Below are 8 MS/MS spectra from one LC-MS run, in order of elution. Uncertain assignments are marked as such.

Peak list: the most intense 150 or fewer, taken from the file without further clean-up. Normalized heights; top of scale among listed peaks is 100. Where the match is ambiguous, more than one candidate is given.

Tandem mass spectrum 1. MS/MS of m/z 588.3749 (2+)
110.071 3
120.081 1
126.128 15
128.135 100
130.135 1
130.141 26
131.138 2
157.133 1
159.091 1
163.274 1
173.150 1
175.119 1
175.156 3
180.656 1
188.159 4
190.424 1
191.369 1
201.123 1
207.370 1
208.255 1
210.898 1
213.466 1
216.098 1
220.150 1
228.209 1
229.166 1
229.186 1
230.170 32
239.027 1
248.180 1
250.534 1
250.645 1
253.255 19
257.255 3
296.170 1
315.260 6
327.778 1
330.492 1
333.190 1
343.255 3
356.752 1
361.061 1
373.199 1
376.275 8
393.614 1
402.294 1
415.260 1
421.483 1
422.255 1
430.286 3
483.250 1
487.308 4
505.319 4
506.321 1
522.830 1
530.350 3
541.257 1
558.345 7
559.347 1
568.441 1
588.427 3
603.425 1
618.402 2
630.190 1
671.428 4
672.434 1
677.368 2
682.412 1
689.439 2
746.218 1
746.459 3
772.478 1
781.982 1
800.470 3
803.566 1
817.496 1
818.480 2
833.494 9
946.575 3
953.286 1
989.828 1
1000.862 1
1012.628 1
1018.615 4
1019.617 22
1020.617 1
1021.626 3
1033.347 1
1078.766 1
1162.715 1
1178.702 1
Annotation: y(1) (376.275), y(2) (505.319), y(3) (618.402), y(4) (689.439), y(5) (746.459), y(6) (833.494), b(1) (343.255), b(2) (430.286), b(3) (487.308), b(4) (558.345), b(5) (671.428), b(6) (800.470), a(1) (315.260), a(2) (402.294), a(4) (530.350), a(6) (772.478), internal SGA (216.098), tag ion (230.170), reporter ion (126.128), reporter ion (128.135), reporter ion (130.135), reporter ion (130.141), reporter ion (131.138), y(2) 13C (506.321), b(4) 13C (559.347), b(5) 13C (672.434)
Candidate peptides: {"(+229.16)-ISGALEK(+229.16)": 0.99}

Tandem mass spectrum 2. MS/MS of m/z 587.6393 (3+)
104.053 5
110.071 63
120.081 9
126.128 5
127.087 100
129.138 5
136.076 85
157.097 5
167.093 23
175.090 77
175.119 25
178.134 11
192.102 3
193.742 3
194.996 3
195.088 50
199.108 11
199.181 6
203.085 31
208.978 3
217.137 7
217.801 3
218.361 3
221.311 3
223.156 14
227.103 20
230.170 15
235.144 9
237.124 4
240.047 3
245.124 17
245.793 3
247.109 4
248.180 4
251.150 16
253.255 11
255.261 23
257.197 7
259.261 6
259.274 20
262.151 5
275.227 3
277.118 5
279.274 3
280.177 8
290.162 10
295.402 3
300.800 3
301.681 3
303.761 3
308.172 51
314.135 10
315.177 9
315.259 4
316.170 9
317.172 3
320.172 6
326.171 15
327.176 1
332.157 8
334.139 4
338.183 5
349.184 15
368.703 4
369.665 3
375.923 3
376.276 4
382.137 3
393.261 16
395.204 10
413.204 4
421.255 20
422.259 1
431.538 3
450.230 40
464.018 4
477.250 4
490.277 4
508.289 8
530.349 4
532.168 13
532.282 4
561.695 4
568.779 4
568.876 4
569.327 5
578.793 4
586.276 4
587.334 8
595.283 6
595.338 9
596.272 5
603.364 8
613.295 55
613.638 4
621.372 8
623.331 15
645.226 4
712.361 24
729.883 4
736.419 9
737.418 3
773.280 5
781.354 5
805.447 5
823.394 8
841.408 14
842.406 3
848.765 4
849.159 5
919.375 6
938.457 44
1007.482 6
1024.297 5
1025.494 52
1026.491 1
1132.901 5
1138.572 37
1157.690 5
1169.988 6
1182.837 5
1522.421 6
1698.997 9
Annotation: y(1) (175.119), y(2) (262.151), y(3) (349.184), y(4) (450.230), y(5) (613.295), y(6) (712.361), y(7) (841.408), y(8) (938.457), y(9) (1025.494), y(10) (1138.572), b(2) (203.085), b(3) (316.170), b(6) (623.331), b(7) (736.419), y(2)-NH3 (245.124), y(3)-NH3 (332.157), y(5)-H2O (595.283), y(5)-NH3 (596.272), y(7)-H2O (823.394), y(9)-H2O (1007.482), b(8)-H2O (805.447), a(2) (175.090), a(6) (595.338), internal GH-CO (167.093), internal GH (195.088), internal PE-CO (199.108), internal HL-CO (223.156), internal PE (227.103), internal HL (251.150), internal LGH (308.172), internal SPE (314.135), internal HLS-H2O (320.172), internal PEV (326.171), internal HLS (338.183), internal GHLS (395.204), internal SPEV (413.204), internal LLGH (421.255), M immonium (104.053), H immonium (110.071), Y immonium (136.076), reporter ion (126.128), reporter ion (129.138), b(3) 13C (317.172), internal PEV 13C (327.176), internal LLGH 13C (422.259), b(7) 13C (737.418), y(7) 13C (842.406), y(9) 13C (1026.491)
Candidate peptides: {"AMLLGHLSPEVYTSSR": 0.99}

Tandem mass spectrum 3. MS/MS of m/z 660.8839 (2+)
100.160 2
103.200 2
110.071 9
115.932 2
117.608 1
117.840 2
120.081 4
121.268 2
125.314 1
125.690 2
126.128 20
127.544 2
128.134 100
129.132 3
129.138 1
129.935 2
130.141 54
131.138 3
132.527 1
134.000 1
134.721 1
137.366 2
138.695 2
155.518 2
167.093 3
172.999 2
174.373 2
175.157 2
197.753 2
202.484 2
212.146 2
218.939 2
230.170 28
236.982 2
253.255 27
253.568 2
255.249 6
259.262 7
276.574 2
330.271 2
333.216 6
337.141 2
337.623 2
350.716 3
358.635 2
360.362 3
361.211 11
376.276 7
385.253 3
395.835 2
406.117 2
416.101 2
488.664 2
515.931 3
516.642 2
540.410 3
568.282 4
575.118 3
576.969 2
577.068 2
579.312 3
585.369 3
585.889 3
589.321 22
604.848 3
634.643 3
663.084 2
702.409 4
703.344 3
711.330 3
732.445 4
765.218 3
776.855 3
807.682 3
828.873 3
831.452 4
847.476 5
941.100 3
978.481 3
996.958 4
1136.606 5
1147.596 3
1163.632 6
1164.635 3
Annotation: y(1) (376.276), y(4) (732.445), y(5) (847.476), b(1) (361.211), b(3) (589.321), b(4) (702.409), b(5) (831.452), a(1) (333.216), tag ion (230.170), reporter ion (126.128), reporter ion (128.134), reporter ion (129.132), reporter ion (129.138), reporter ion (130.141), reporter ion (131.138)
Candidate peptides: {"(+229.16)-MIDLENK(+229.16)": 0.70, "(+229.16)-PFDIENK(+229.16)": 0.25}
The fragments do not clearly separate these candidates.

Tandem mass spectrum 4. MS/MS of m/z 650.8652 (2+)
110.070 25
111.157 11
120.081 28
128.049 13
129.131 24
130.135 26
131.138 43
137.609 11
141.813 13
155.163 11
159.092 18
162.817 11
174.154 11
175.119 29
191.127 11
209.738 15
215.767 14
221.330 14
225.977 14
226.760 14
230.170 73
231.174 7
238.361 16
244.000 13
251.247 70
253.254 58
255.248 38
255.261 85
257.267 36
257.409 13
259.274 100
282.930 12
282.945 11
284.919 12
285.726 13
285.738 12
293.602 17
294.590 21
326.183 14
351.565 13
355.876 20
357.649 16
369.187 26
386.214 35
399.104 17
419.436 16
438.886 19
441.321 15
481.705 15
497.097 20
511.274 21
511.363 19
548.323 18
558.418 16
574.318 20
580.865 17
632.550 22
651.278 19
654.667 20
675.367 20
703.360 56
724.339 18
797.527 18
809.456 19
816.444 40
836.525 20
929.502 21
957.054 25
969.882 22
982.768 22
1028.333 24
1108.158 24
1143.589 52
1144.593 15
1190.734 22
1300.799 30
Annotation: y(1) (175.119), y(4) (386.214), b(3) (574.318), b(4) (703.360), b(5) (816.444), y(4)-NH3 (369.187), a(4) (675.367), W immonium (159.092), tag ion (230.170), reporter ion (129.131), reporter ion (130.135), reporter ion (131.138), tag ion 13C (231.174)
Candidate peptides: {"(+229.16)-GWTEIVPGGR": 0.75}

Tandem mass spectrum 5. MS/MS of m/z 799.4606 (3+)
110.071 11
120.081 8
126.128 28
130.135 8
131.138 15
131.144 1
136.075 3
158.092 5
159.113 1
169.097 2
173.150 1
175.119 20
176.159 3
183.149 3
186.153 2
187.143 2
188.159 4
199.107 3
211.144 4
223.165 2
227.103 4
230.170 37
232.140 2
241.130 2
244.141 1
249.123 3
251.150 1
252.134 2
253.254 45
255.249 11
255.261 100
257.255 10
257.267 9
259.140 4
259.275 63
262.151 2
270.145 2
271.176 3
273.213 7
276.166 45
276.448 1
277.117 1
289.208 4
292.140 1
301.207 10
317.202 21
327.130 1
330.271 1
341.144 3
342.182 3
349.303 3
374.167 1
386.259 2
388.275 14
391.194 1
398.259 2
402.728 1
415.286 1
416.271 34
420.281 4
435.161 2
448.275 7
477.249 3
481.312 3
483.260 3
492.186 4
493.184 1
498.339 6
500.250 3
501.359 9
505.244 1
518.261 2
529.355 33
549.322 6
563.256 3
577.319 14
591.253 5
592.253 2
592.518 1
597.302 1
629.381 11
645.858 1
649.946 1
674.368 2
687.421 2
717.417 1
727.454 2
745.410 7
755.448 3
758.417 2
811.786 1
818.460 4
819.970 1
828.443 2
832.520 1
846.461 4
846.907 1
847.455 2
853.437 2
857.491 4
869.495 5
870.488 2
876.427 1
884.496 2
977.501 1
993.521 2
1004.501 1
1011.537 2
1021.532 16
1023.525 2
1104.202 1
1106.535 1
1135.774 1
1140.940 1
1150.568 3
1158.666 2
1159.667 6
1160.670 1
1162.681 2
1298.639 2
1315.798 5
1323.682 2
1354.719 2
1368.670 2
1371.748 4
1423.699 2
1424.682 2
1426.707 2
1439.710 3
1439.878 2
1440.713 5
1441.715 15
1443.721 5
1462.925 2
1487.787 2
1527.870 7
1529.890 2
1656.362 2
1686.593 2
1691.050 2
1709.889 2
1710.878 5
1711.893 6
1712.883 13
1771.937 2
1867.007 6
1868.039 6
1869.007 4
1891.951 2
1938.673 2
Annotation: y(1) (175.119), y(4) (498.339), y(5) (629.381), y(6) (758.417), y(7) (857.491), y(9) (1315.798), y(11) (1527.870), b(1) (317.202), b(2) (416.271), b(3) (529.355), b(5) (755.448), b(6) (869.495), b(11)++ (819.970), b(12)++ (884.496), y(1)-NH3 (158.092), y(2)-NH3 (271.176), y(4)-NH3 (481.312), b(2)-H2O (398.259), a(1) (289.208), a(2) (388.275), a(3) (501.359), a(5) (727.454), internal NPD (327.130), internal PEN (341.144), internal MPL (342.182), internal TK(+229.16)VE (687.421), internal K(+229.16)VEM (717.417), tag ion (230.170), reporter ion (126.128), reporter ion (130.135), reporter ion (131.138), reporter ion (131.144)
Candidate peptides: {"(+229.16)-SVIPENPDTK(+229.16)VEMPLIR": 0.99}

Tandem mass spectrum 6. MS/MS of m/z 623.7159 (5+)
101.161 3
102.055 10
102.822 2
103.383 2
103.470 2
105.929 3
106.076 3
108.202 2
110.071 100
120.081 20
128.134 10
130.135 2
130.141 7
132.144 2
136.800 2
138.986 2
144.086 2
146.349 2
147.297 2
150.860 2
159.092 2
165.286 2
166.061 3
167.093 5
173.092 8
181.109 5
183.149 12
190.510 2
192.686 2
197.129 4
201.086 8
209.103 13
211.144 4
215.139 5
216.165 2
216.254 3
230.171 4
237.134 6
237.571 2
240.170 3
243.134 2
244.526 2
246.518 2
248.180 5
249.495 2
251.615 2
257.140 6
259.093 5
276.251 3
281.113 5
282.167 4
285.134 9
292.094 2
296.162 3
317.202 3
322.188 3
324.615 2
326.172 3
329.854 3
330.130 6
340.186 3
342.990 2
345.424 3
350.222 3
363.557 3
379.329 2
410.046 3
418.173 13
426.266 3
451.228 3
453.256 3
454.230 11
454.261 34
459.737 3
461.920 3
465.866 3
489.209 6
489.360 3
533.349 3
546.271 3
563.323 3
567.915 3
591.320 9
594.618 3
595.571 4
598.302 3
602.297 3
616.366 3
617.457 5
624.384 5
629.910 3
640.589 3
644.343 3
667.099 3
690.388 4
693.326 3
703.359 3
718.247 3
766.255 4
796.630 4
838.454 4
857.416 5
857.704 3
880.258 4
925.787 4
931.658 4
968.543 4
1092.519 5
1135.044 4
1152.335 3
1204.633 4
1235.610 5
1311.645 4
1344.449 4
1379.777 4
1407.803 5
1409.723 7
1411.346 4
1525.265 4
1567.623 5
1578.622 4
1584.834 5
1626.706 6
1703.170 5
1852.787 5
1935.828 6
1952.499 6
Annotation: y(2) (281.113), y(3) (418.173), y(4) (489.209), y(5) (602.297), b(1) (317.202), b(2) (454.261), b(3) (591.320), b(3)++ (296.162), b(4) (690.388), b(9)++ (598.302), b(11) (1409.723), a(2) (426.266), a(3) (563.323), internal IAH (322.188), internal AEE (330.130), internal PIE (340.186), internal EIAH (451.228), internal PIEN (454.230), E immonium (102.055), H immonium (110.071), F immonium (120.081), tag ion (230.171), reporter ion (128.134), reporter ion (130.135), reporter ion (130.141)
Candidate peptides: {"(+229.16)-SHHVAFSAELTHPIENIAAEEIAHFD": 0.90}

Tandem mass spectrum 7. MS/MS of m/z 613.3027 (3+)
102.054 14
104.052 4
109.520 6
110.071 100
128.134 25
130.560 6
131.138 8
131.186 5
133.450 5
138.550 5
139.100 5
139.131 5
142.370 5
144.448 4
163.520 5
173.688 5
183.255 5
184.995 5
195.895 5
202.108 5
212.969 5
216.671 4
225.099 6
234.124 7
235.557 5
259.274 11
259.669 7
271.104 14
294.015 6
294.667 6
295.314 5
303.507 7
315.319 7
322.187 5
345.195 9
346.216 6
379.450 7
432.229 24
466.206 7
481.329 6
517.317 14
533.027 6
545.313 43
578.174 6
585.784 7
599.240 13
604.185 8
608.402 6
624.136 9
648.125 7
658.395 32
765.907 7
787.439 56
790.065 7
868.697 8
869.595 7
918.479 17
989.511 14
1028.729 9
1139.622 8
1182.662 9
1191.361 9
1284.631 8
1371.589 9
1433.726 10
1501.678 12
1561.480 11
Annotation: y(2) (271.104), y(5) (599.240), b(1) (345.195), b(2) (432.229), b(3) (545.313), b(4) (658.395), b(5) (787.439), b(6) (918.479), b(7) (989.511), a(3) (517.317), internal ALH (322.187), internal HVND (466.206), E immonium (102.054), M immonium (104.052), H immonium (110.071), reporter ion (128.134), reporter ion (131.138)
Candidate peptides: {"(+229.16)-DSILEMALHVNDHD": 0.99}

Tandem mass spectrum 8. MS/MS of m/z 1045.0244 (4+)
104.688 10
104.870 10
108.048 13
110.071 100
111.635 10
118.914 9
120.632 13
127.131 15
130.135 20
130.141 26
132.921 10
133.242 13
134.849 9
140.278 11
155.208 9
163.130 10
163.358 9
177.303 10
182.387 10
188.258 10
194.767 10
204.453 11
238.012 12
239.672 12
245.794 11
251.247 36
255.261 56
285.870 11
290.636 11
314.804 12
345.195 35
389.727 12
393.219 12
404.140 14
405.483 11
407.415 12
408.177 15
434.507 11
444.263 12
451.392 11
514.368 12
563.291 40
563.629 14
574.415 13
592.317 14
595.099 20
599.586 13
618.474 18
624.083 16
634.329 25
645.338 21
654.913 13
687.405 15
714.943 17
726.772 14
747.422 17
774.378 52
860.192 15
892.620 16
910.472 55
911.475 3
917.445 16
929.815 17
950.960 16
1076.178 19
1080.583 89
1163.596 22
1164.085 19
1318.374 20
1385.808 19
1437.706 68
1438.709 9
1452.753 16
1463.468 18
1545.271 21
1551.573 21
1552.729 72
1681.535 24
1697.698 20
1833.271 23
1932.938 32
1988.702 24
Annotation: y(5) (563.291), y(6) (634.329), y(8) (910.472), y(10) (1080.583), y(13) (1437.706), y(14) (1552.729), b(1) (345.195), b(2) (444.263), b(4) (645.338), b(5) (774.378), H immonium (110.071), reporter ion (127.131), reporter ion (130.135), reporter ion (130.141), y(8) 13C (911.475), y(13) 13C (1438.709)
Candidate peptides: {"(+229.16)-DVSNEVTVIFDRPQINPGNHYN(+0.98)QNDGIYIAPFSGR": 0.60, "(+229.16)-DVSNEVTVIFDRPQINPGN(+0.98)HYNQNDGIYIAPFSGR": 0.10, "(+229.16)-DVSNEVTVIFDRPQIN(+0.98)PGNHYNQNDGIYIAPFSGR": 0.05}

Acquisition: Species of origin: Mytilus galloprovincialis. Mediterranean mussels were challenged with waterborne Vibrio splendidus for 24 hours and hemolymph proteomes were compared with unchallenged controls. Hemocytes and serum were analysed separately, each as a TMT 10-plex of 5 control and 5 infected pools, fractionated into 8 high-pH fractions. Cleavage enzyme: trypsin. MS used: LTQ Orbitrap Elite.